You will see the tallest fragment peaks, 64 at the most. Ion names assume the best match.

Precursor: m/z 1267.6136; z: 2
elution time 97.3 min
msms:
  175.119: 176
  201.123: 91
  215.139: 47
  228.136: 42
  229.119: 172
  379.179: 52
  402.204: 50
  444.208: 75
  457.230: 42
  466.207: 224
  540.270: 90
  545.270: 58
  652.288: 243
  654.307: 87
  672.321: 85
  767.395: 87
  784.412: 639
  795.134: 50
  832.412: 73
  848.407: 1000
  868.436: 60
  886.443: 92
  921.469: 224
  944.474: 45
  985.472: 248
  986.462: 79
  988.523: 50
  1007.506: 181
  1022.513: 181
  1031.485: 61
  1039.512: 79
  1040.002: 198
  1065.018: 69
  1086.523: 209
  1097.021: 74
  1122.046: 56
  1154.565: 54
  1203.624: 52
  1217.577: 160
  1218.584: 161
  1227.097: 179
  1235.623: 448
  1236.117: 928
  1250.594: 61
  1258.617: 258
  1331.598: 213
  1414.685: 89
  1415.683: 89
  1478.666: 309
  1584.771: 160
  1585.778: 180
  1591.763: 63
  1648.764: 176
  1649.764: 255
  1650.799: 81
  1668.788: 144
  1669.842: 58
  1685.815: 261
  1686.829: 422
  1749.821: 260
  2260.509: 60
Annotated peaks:
y1 175.119
a2 201.123
internal LT 215.139
internal NL 228.136
b2 229.119
y3 379.179
internal IDTN 444.208
b4 457.230
y4 466.207
b5-18 540.270
y5 652.288
b6-18 654.307
b6 672.321
b7-18 767.395
y7-64 784.412
y7 848.407
b8-18 868.436
b8 886.443
y8-64 921.469
y8 985.472
y18-64^2 1007.506
y9-64 1022.513
y18^2 1039.512
y19-64^2 1065.018
y9 1086.523
y19^2 1097.021
b11 1203.624
y10 1217.577
y10 13C 1218.584
precursor-18^2 1258.617
y11 1331.598
y12 1478.666
y14-64 1584.771
y14-64 13C 1585.778
y13 1591.763
y14 1648.764
y14 13C 1649.764
b15-18 1668.788
y15-64 1685.815
b15 1686.829
y15 1749.821
Possible identities:
* EVIDTNLTGLFNMTHPVWSGM[Oxidation]R	99%
PTMs: oxidation on M21; Monoisotopic mass: 2533.2094 Da; Precursor mass error: +1.3 ppm; Protein: Acetoacetyl-CoA reductase (phaB, P50204); Residues: 101-122; Neutral mass: 2533.213 Da

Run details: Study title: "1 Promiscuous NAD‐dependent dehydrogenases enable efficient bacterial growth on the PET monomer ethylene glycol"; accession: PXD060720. Material from Paracoccus denitrificans SD1 was analysed. Sample details: material: cells. Digestion of the proteins employed trypsin. Instrument used: Orbitrap Exploris 480. Fragmentation used: HCD.